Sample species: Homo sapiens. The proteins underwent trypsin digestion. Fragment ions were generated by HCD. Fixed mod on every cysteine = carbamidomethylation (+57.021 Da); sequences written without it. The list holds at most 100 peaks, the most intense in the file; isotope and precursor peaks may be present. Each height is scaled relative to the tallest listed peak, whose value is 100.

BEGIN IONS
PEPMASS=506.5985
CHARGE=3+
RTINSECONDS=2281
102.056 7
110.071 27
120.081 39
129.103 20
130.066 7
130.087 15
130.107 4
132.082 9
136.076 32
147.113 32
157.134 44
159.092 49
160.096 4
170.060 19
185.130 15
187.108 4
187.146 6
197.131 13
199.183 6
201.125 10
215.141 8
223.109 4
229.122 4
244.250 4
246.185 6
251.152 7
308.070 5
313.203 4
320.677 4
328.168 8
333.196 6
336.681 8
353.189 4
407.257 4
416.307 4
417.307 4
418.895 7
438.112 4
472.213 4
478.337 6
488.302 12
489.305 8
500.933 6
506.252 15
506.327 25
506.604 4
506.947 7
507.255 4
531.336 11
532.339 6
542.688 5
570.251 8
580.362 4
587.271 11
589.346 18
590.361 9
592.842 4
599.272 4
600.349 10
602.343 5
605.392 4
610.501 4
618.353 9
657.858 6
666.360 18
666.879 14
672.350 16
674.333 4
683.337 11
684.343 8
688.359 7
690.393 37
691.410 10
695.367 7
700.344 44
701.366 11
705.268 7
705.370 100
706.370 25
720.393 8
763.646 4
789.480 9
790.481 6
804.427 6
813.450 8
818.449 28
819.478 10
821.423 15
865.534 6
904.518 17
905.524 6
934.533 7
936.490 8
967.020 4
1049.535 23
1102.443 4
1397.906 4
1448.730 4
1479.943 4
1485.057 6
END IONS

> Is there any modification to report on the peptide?
No, nothing to report.

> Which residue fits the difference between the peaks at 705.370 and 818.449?
With a residue mass of 113.084, leucine or isoleucine (L/I) matches the gap of 113.079.

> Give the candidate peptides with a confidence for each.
{"WDRELISERWK": "very strong"}

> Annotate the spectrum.
y1 at 147.113 | y2 at 333.196 | y5 at 705.370 | y5++ at 353.189 | y6 at 818.449 | y10++ at 666.360 | b5 at 700.344 | y1-H2O at 129.103 | y1-NH3 at 130.087 | a5 at 672.350 | precursor+++ at 506.604 | immonium E at 102.056 | immonium W at 159.092 | y1-H2O 13C at 130.107 | immonium W 13C at 160.096 | y5 13C at 706.370

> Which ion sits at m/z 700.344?
The signal at m/z 700.344 corresponds to b5, namely the first 5 residues (WDREL), charge 1+.

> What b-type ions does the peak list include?
b5.

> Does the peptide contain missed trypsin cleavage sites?
2 altogether: after R3 and R9.

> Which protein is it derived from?
Hemopexin (HPX, P02790), residues 81 to 91.